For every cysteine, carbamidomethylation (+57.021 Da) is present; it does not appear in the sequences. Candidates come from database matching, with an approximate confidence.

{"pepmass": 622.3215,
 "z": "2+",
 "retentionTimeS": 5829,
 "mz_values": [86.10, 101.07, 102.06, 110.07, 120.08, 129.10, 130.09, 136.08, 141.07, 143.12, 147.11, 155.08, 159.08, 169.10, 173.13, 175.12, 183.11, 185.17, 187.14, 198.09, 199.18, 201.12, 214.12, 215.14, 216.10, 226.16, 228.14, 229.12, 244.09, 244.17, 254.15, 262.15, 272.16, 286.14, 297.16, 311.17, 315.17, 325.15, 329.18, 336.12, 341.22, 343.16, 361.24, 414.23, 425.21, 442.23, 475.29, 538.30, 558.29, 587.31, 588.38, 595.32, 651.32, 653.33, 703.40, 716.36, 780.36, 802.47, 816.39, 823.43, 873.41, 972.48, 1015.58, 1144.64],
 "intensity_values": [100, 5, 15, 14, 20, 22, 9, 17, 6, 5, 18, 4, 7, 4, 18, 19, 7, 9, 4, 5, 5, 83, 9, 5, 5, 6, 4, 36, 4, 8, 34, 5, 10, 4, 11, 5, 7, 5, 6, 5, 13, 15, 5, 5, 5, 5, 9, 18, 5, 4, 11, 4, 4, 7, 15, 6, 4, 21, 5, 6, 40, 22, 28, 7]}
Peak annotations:
ion	m/z
y1	175.12
y3	425.21
y4	538.30
y5	653.33
y6	816.39
y7	873.41
y8	972.48
b2	159.08
b3	272.16
b2-H2O	141.07
b3-H2O	254.15
a3	244.17
internal GYD	336.12
imm L/I	86.10
imm Y	136.08
What it could be:
  GTIVGYDISYR (confident, 99%)
PTMs: none
Explained intensity: 37%
Bond coverage: 8 of 10
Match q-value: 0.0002
Source protein: Fibronectin type-III domain-containing protein (let-805, Q9UB28)
Species: Caenorhabditis elegans
Measured neutral mass: 1242.628 Da
Residues whose order the peaks leave open: G1-T2, S9-Y10

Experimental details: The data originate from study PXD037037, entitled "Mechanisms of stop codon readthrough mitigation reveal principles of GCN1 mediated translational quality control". Species in the dataset: Caenorhabditis elegans and Homo sapiens. The protein sample was treated with trypsin for digestion. Spectra were acquired by HCD fragmentation; the instrument was Q Exactive HF.